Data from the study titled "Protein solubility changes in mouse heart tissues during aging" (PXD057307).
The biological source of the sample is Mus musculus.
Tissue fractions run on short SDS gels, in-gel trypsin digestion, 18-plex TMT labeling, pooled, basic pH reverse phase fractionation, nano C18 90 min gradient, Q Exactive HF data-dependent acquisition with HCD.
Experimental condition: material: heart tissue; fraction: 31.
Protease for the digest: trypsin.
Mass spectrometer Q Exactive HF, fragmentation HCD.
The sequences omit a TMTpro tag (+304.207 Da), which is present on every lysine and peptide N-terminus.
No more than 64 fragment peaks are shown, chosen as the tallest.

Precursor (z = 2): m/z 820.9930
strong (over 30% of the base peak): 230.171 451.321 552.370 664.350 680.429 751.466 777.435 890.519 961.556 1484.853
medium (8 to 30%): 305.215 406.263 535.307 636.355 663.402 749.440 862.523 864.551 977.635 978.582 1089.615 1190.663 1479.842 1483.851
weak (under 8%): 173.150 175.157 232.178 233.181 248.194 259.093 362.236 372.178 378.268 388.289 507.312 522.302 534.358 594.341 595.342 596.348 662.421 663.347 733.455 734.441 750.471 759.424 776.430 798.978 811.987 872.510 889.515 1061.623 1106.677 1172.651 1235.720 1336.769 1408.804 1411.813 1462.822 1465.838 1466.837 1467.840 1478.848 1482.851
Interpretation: TEELIAQTK [99%]
Theoretical neutral mass: 1639.9642 Da | Precursor mass error: +4.4 ppm | Explained intensity: 77% | Backbone bonds with an ion: 8 of 8 | Source protein: Neurolysin, mitochondrial (Nln, Q91YP2) | Protein positions: 61-69 | Neutral mass: 1639.971 Da
Peaks accounted for: 259.093 internal EE, 305.215 whole tag, 372.178 internal EEL, 378.268 a1, 406.263 b1, 451.321 y1, 507.312 a2, 534.358 y2-18, 535.307 b2, 552.370 y2, 636.355 a3, 662.421 y3-18, 663.402 y3-17, 664.350 b3, 680.429 y3, 733.455 y4-18, 734.441 y4-17, 749.440 a4, 751.466 y4, 759.424 b4-18, 777.435 b4, 811.987 precursor-18^2, 862.523 a5, 864.551 y5, 872.510 b5-18, 890.519 b5, 961.556 b6, 977.635 y6, 1061.623 a7, 1089.615 b7, 1106.677 y7, 1172.651 b8-18, 1190.663 b8, 1235.720 y8